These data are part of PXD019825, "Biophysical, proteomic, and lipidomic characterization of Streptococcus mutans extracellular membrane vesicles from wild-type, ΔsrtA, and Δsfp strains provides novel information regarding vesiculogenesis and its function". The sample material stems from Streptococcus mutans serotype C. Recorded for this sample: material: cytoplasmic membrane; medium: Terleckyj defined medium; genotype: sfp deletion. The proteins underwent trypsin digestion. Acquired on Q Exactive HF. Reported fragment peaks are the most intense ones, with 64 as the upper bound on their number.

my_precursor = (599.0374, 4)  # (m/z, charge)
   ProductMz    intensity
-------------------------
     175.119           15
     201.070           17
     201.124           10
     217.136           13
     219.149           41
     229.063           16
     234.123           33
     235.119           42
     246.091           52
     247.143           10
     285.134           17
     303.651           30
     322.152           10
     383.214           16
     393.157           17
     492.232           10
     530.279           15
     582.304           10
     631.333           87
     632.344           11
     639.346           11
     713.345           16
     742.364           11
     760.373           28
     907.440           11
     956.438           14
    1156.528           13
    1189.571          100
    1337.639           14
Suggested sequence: MNFVMISPHFPANFETFAHR
Probability: 0.99
Modifications: none; Theoretical neutral mass: 2392.1245 Da; Precursor error: -1.7 ppm; Bonds covered: 10 of 19; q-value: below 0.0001
Identified fragments: y(1) (175.119), y(3) (383.214), y(4) (530.279), y(5) (631.333), y(6) (760.373), y(7) (907.440), y(10) (1189.571), b(2) (246.091), b(3) (393.157), b(4) (492.232), y(6)-H2O (742.364), b(2)-NH3 (229.063), internal IS (201.124), internal FV-CO (219.149), internal PH (235.119), internal FV (247.143), internal HF (285.134), internal SPH (322.152)